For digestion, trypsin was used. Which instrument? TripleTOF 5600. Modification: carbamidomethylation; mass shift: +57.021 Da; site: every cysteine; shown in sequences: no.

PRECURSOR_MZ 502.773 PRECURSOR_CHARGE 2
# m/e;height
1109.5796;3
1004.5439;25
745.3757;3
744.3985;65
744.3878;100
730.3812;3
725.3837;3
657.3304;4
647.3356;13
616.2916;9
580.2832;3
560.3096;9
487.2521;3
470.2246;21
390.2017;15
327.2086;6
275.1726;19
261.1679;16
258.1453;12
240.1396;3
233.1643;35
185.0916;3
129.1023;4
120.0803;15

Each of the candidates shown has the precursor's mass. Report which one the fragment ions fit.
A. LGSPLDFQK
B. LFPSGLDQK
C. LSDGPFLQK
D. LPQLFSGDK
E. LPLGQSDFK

Choice B, LFPSGLDQK.

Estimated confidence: 0.99
Peaks accounted for: 120.0803 (immonium F) | 129.1023 (y1-H2O) | 185.0916 (PS internal) | 233.1643 (a2) | 258.1453 (y2-NH3) | 275.1726 (y2) | 390.2017 (y3) | 470.2246 (PSGLD internal) | 560.3096 (y5) | 647.3356 (y6) | 730.3812 (b7) | 744.3878 (y7) | 1004.5439 (p)